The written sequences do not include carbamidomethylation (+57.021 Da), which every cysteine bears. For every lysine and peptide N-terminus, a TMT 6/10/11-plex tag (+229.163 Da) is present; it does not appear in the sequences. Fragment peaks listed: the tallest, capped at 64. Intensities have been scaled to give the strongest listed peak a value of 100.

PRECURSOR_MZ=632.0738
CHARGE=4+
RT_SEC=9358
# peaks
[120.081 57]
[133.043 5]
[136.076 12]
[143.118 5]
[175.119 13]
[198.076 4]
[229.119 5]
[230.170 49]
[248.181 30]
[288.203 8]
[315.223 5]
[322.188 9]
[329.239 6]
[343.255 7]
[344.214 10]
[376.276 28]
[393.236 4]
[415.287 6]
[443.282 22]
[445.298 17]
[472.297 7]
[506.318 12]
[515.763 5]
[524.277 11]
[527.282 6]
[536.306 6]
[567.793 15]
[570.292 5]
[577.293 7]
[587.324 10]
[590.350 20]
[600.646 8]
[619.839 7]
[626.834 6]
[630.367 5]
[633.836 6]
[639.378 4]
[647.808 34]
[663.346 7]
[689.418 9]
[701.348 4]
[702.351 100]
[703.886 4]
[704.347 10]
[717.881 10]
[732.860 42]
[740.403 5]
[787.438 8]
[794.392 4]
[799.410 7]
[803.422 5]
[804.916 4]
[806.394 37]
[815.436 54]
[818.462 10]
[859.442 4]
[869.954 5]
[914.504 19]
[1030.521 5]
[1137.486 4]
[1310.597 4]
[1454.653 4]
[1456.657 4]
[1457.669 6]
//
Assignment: IEDDLVFGICSPREECK
Assignment confidence: secure
Modified residues: only the fixed ones | Calculated mass: 2524.2707 Da | Precursor mass error: -1.8 ppm | Intensity explained: 61% | Bond coverage: 14 of 16 | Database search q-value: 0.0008 | Taxon: Homo sapiens | Precursor neutral mass: 2524.266 Da
Identified fragments: 120.081 imm(F) | 133.043 imm(C(cam)) | 229.119 internal-DL | 230.170 whole tag | 343.255 b_1 | 376.276 y_1 | 472.297 b_2 | 515.763 y_6-NH3++ | 524.277 y_6++ | 536.306 y_2 | 567.793 y_7++ | 587.324 b_3 | 647.808 y_8++ | 702.351 b_4 | 704.347 y_9++ | 732.860 y_10++ | 787.438 a_5 | 794.392 y_4 | 806.394 y_11++ | 815.436 b_5 | 914.504 b_6 | 1030.521 y_6-NH3

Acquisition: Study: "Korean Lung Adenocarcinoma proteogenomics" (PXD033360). Sample source (organism): Homo sapiens. Sample details: material: lung tissue; clinical group: never-smoker lung adenocarcinoma without EGFR or ALK alteration; extract: tryptic peptides, high-pH reversed-phase fraction, global proteome; fraction: 7. The digest was prepared with trypsin. Run on Q Exactive, fragmented with HCD.